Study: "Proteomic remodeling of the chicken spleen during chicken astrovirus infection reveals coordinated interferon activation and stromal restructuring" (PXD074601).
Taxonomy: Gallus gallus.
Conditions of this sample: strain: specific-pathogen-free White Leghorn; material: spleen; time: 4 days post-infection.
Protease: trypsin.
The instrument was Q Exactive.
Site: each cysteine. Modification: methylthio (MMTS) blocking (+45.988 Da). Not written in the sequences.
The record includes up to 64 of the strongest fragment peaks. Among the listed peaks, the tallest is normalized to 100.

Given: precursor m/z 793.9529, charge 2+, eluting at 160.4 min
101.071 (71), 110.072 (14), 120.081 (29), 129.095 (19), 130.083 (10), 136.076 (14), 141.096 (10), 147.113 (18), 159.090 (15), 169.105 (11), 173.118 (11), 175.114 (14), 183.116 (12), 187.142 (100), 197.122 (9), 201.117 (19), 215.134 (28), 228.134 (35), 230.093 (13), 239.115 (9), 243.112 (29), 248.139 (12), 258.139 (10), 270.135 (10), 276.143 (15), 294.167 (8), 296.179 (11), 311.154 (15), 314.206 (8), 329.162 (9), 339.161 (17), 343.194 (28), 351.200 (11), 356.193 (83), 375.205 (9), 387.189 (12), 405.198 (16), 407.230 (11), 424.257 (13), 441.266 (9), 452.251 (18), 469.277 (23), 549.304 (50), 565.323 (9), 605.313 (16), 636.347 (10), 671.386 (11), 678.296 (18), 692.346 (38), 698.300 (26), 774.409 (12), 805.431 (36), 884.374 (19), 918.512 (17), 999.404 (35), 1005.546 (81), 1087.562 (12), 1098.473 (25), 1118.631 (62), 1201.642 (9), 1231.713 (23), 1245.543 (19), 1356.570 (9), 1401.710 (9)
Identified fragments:
* 101.07 = immonium Q
* 147.11 = y1
* 228.13 = b2
* 314.21 = internal LIS
* 356.19 = b3
* 387.19 = y3-H2O
* 405.20 = y3
* 452.25 = b4-NH3
* 469.28 = b4
* 605.31 = y5
* 671.39 = y12-H2O^2
* 692.35 = y6
* 805.43 = y7
* 918.51 = y8
* 1005.55 = y9
* 1118.63 = y10
* 1231.71 = y11
Candidate peptides:
- LNQLISLLSSIEEK (confidence 99%)
Mods: none
Calculated mass: 1585.8927 Da
Mass error: -0.9 ppm
Share of listed intensity explained: 41%
Cleavages seen: 10 of 13
Source protein: phosphatidylinositol-3,4,5-trisphosphate 5-phosphatase (INPP5D, A0A8V0ZTL7)
Taxon: Gallus gallus
Observed mass: 1585.891 Da
Residues the ladder does not order: L1-N2, S10-I11
Another precursor seems to contribute: TIQFVDWCPTGFK, 2+, precursor 794.37. Ions: y3 351.20, y5 549.30, y6 698.30, y7 884.37, y8 999.40, y9 1098.47, y10 1245.54